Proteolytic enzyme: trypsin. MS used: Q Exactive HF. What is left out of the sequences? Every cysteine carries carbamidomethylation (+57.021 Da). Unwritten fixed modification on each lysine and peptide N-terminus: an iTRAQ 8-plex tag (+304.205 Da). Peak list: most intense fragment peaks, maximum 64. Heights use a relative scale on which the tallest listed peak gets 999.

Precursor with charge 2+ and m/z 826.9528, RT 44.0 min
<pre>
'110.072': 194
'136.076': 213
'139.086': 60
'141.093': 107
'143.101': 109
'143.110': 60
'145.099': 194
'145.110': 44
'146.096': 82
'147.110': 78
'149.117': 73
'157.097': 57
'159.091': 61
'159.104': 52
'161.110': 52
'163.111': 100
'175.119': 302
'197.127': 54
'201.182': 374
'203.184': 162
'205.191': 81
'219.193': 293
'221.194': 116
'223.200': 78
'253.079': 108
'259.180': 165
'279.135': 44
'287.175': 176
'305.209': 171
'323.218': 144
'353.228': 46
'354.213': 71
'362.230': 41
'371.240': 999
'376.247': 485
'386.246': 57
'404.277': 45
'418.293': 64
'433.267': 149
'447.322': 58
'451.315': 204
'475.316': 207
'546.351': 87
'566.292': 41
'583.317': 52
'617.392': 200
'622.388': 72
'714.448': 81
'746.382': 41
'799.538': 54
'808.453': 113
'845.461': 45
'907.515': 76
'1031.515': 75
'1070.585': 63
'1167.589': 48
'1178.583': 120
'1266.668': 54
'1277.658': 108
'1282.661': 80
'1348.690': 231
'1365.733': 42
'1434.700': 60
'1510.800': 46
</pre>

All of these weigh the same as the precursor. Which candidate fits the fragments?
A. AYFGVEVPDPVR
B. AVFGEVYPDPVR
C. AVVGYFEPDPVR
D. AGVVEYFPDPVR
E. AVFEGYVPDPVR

Option B.

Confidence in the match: 0.99
Peak assignments: 371.240: y3 | 376.247: b1 | 175.119: y1 | 136.076: Imm-Y | 475.316: b2 | 1178.583: y10 | 808.453: b5 | 1277.658: y11 | 1282.661: b9 | 907.515: b6 | 1031.515: y9 | 622.388: b3 | 354.213: y3-NH3 | 1070.585: b7 | 447.322: a2 | 197.127: internal PV | 583.317: y5 | 353.228: y3-H2O | 845.461: y7 | 746.382: y6 | 566.292: y5-NH3